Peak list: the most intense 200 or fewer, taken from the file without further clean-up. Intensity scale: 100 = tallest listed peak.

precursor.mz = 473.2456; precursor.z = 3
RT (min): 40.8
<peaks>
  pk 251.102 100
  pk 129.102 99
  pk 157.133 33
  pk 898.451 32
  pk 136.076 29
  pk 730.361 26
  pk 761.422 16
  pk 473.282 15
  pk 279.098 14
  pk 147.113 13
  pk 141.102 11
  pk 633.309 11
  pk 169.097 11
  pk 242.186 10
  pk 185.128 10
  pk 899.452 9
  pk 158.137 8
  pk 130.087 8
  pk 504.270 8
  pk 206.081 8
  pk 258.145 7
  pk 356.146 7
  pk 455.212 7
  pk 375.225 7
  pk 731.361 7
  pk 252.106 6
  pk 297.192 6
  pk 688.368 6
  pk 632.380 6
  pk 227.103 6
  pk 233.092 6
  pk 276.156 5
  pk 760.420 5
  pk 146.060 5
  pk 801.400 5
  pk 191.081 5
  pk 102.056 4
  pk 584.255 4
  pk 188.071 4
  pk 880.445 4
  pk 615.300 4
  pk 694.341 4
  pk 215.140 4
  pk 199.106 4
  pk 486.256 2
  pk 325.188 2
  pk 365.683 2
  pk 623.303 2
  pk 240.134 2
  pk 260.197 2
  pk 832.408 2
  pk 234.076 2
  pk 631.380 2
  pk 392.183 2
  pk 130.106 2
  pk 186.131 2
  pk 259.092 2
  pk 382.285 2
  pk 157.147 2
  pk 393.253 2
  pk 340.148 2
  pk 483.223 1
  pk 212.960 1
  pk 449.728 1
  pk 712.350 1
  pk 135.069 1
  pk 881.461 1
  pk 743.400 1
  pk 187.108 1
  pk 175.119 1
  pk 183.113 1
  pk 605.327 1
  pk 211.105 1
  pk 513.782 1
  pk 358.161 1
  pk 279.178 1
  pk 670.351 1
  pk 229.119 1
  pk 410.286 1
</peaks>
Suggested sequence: DYLKPAPEEVEK
Est. probability: 99%
Also possible: -
Mods: none
Chemical formula: C64H100N14O22
Precursor mass error: +0.9 ppm
Intensity explained: 75%
Cleavages seen: 10 of 11
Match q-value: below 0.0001
Residues whose order the peaks leave open: D1-Y2
Labelled peaks:
147.113 y1 +K
276.156 y2 +E
375.225 y3 +V
504.270 y4 +E
633.309 y5 +E
730.361 y6 +P
365.683 y6++
801.400 y7 +A
898.451 y8 +P
449.728 y8++
513.782 y9++ +K
279.098 b2 +DY
392.183 b3 +L
688.368 b6 +KPA
129.102 y1-H2O
130.087 y1-NH3
258.145 y2-H2O
486.256 y4-H2O
615.300 y5-H2O
712.350 y6-H2O
880.445 y8-H2O
670.351 b6-H2O
251.102 a2
141.102 int PA-CO
169.097 int PA
199.106 int PE-CO
227.103 int PE
229.119 int EV
242.186 int LK
259.092 int EE
297.192 int KPA
340.148 int EEV-H2O
356.146 int PEE
358.161 int EEV
455.212 int PEEV
584.255 int PEEVE
623.303 int PAPEEV
102.056 E immonium
136.076 Y immonium
130.106 y1-H2O M+1
252.106 a2 M+1
731.361 y6 M+1
899.452 y8 M+1

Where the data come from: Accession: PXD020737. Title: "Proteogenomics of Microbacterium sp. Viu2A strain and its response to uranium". In terms of species, the sample is from Microbacterium sp. The sample: strain: Viu2A. For digestion, trypsin was used. Run on Q Exactive HF.